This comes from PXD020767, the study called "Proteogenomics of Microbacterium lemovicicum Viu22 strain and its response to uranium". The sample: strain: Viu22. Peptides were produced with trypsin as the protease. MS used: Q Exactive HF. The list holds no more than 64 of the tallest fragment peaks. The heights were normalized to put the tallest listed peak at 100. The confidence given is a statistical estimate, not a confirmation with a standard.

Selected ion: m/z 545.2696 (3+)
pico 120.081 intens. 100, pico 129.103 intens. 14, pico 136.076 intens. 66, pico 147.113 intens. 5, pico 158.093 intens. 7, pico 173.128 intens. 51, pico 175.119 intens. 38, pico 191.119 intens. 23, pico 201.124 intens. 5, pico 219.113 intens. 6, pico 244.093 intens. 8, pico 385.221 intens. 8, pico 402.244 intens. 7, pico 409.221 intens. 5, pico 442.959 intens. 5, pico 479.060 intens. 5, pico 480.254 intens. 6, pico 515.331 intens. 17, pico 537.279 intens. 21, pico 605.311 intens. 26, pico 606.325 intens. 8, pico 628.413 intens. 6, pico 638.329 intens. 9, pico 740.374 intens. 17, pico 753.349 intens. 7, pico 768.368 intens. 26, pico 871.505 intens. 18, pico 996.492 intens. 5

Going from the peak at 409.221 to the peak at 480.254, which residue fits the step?
Here the gap is 71.033, a match for alanine (A) with its residue mass of 71.037.

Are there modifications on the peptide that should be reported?
None.

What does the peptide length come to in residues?
14 amino acid residues.

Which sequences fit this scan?
RLDYGYLDTGAAYR 99%

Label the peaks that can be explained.
136.076 imm. Y | 175.119 y1 | 605.311 b5 | 768.368 b6 | 537.279 y5 | 740.374 a6 | 638.329 y6 | 385.221 b3 | 158.093 y1-NH3 | 753.349 y7 | 480.254 y4 | 996.492 b8 | 409.221 y3

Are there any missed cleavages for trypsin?
n = 1; after R1.